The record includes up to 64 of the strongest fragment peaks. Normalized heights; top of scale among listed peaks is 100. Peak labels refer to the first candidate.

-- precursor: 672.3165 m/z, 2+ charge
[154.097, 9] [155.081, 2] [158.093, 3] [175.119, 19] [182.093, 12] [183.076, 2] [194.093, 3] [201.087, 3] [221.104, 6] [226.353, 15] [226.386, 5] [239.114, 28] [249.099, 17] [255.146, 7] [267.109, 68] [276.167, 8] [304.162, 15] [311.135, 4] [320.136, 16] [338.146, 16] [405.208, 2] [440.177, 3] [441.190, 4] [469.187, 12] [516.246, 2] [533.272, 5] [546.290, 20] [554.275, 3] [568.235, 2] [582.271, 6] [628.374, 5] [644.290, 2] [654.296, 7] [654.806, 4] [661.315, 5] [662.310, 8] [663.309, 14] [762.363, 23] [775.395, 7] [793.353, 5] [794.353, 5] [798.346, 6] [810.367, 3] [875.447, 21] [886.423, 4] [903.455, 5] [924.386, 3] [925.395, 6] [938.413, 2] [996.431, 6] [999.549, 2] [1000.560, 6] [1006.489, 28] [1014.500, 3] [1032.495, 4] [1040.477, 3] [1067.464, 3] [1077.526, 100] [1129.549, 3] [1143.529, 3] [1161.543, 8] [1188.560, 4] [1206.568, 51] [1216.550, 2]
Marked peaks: y1 (175.119), y2 (304.162), y4 (546.290), y5 (661.315), y6 (762.363), y7 (875.447), y8 (1006.489), y9 (1077.526), y10 (1206.568), b2 (267.109), b3 (338.146), b4 (469.187), b5 (582.271), b7 (798.346), b9 (1040.477), y1-NH3 (158.093), y5-NH3 (644.290), y10-H2O (1188.560), b2-H2O (249.099), b3-H2O (320.136), a2 (239.114), a4 (441.190), a5 (554.275), prec-H2O++ (663.309), EA-H2O internal (183.076), EA internal (201.087)
Plausible peptides:
- HEAMITDLEER	0.99
Mods: none | Molecular formula: C55H90N16O21S | Monoisotopic mass: 1342.6187 Da | Error: -0.2 ppm | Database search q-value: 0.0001 | From protein: Myosin-9 (MYH9, P35579) | Order not fixed by the main ion series: L8-E9

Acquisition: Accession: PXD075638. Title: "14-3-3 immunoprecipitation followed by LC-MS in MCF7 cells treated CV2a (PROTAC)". Sample from Homo sapiens. Experimental condition: strain: MCF7; material: cells; extract: pan-14-3-3 immunoprecipitation. Cleavage enzyme: trypsin. Instrument = Orbitrap Exploris 480; fragmentation = HCD.